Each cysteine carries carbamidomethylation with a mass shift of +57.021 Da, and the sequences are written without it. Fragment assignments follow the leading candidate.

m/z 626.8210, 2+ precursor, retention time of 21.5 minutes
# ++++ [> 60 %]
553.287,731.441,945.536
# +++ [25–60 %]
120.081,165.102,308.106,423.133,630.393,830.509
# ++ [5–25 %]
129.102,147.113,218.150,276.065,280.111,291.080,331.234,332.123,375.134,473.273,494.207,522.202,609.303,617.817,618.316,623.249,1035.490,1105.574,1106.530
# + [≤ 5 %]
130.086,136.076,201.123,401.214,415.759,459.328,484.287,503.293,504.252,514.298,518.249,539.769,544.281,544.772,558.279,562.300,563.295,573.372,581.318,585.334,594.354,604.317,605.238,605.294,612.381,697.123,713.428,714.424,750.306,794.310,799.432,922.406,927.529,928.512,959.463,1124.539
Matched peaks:
120.081,Imm-F
129.102,y1-H2O
130.086,y1-NH3
147.113,y1
201.123,y2-NH3
218.150,y2
276.065,internal CD
280.111,a2
308.106,b2
331.234,y3
375.134,internal CDV
401.214,internal TGNK
415.759,y8^2
423.133,b3
459.328,y4
473.273,y9^2
494.207,a4
518.249,b9^2
522.202,b4
544.281,y10-H2O^2
553.287,y10^2
573.372,y5
605.238,b5-H2O
617.817,parent-H2O^2
618.316,parent-H2O^2 iso1
623.249,b5
630.393,y6
713.428,y7-H2O
731.441,y7
794.310,b7
830.509,y8
922.406,b8
927.529,y9-H2O
928.512,y9-NH3
945.536,y9
1035.490,b9
1105.574,y10
1106.530,b10
Best match: FCDVTGNKLAK
Match probability: 0.99
Calculated mass: 1251.6282 Da; Error: -0.6 ppm; Bond coverage: 10 of 10; Observed mass: 1251.627 Da; Order taken from the database: none

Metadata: Sample conditions: run type: standard. Fragmentation technique: HCD. No biological sample was used; the peptides were synthesised.